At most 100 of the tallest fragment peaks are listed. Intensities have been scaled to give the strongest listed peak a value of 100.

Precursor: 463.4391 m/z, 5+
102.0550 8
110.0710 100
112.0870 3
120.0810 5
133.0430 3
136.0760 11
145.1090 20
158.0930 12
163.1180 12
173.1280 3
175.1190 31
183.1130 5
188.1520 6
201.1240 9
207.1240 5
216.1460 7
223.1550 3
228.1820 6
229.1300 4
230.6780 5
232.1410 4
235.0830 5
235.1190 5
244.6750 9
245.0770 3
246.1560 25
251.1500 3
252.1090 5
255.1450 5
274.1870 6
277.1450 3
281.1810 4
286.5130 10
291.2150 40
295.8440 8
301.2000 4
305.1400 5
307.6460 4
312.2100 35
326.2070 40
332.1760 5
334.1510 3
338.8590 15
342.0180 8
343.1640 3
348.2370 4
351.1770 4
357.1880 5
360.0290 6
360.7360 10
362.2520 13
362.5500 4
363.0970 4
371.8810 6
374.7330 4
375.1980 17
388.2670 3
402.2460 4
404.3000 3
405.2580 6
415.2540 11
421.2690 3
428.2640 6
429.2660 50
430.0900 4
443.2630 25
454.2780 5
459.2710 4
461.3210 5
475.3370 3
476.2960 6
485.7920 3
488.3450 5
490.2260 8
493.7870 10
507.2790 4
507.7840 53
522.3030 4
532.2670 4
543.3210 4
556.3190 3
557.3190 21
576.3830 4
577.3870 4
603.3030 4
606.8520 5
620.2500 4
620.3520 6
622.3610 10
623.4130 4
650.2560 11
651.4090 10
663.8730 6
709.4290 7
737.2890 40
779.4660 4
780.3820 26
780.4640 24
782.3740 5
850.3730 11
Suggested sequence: (+144.10)-AK(+144.10)YPHEVVNHLSC(+57.02)DEAR 99%
PTMs: an iTRAQ 4-plex tag on the N-terminus, an iTRAQ 4-plex tag on K2 and carbamidomethylation on C13 | Monoisotopic mass: 2312.1575 Da | Precursor mass error: +0.7 ppm | Protein: Sperm acrosome-associated protein 9 (Spaca9, Q7TPM5) | Protein's organism: Mus musculus | Order not shown by the fragments: none
Explained peaks:
m/z 102.0550: Imm-E
m/z 110.0710: Imm-H
m/z 112.0870: Imm-R-NH3
m/z 133.0430: Imm-C(cam)
m/z 136.0760: Imm-Y
m/z 145.1090: intact tag
m/z 158.0930: y1-NH3
m/z 173.1280: internal-LS-CO
m/z 175.1190: y1
m/z 183.1130: internal-LS-H2O
m/z 188.1520: a1
m/z 201.1240: internal-LS
m/z 207.1240: internal-PH-CO
m/z 216.1460: b1
m/z 223.1550: internal-HL-CO
m/z 229.1300: y2-NH3
m/z 235.1190: internal-PH
m/z 244.6750: b2²⁺
m/z 245.0770: internal-DE
m/z 246.1560: y2
m/z 251.1500: internal-HL
m/z 252.1090: internal-NH
m/z 295.8440: b5³⁺
m/z 326.2070: b3²⁺
m/z 338.8590: b6³⁺
m/z 351.1770: internal-VNH
m/z 357.1880: y3-H2O
m/z 363.0970: internal-SC(+57.02)D
m/z 371.8810: b7³⁺
m/z 374.7330: b4²⁺
m/z 375.1980: y3
m/z 443.2630: b5²⁺
m/z 488.3450: b2
m/z 490.2260: y4
m/z 507.7840: b6²⁺
m/z 557.3190: b7²⁺
m/z 606.8520: b8²⁺
m/z 623.4130: a3
m/z 650.2560: y5
m/z 651.4090: b3
m/z 663.8730: b9²⁺
m/z 737.2890: y6
m/z 850.3730: y7

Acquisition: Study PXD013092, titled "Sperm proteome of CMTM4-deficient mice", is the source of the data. Organism of origin: Mus musculus. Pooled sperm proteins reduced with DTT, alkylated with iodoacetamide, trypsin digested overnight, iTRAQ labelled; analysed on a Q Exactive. Sample conditions: material: sperm; itraq mix: Cmtm4 knockout and wild type. Proteins were cut into peptides with trypsin. The mass spectrometer used for acquisition was Q Exactive.